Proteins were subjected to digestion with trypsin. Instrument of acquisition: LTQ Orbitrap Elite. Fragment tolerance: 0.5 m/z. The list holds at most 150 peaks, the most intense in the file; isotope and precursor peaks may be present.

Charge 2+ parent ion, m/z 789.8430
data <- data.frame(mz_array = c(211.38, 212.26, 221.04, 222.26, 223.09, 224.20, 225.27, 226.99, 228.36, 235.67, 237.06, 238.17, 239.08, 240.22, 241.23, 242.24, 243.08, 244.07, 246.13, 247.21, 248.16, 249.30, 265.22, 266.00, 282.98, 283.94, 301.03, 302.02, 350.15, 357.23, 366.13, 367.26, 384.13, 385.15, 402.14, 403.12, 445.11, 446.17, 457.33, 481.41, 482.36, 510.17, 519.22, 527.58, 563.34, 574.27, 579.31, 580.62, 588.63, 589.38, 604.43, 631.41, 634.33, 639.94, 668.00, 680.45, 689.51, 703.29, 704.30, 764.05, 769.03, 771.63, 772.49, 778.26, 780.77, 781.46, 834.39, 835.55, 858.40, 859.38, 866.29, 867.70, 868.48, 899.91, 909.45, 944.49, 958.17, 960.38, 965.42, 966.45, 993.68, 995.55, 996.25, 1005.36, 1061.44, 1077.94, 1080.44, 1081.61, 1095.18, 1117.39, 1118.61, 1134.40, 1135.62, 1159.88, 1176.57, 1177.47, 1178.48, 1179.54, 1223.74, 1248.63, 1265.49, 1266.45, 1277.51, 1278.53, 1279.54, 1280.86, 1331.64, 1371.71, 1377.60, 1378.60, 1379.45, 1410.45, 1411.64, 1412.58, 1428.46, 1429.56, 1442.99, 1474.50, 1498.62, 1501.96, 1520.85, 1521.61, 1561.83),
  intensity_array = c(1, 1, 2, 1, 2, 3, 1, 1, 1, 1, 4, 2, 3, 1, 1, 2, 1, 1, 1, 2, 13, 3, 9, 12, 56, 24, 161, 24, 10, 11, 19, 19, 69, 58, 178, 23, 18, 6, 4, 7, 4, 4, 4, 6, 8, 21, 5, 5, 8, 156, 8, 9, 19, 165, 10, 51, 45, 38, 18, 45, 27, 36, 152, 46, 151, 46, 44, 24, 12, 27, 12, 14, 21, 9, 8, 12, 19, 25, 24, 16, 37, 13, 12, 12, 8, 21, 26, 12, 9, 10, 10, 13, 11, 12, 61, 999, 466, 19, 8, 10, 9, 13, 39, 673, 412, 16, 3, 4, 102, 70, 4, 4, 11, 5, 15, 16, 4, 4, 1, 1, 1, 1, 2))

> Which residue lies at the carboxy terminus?
Lysine, K.

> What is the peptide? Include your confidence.
#1 NSVTPDMMEEMYK(+4), 0.99

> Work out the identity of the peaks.
y4 at 574.27; y5 at 703.29; y6 at 834.39; y7 at 965.42; y8 at 1080.44; y9 at 1177.47; y9 2+ at 589.38; y10 at 1278.53; y10 2+ at 639.94; y11 at 1377.60; y11 2+ at 689.51; b3 at 301.03; b4 at 402.14; y11-H2O 2+ at 680.45; b3-H2O at 282.98; b4-H2O at 384.13; b8-NH3 at 859.38; prec-H2O 2+ at 780.77; b4 M+1 at 403.12; y5 M+1 at 704.30; y6 M+1 at 835.55; y7 M+1 at 966.45; y8 M+1 at 1081.61; y9 M+1 at 1178.48; y10 M+1 at 1279.54; y11 M+1 at 1378.60

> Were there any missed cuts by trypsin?
No missed cleavages.

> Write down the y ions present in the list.
y4, y5, y6, y7, y8, y9, y10 and y11.

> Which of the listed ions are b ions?
b3 and b4.

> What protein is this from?
Large ribosomal subunit protein uL18 (RPL5, P46777), residues 229 to 241.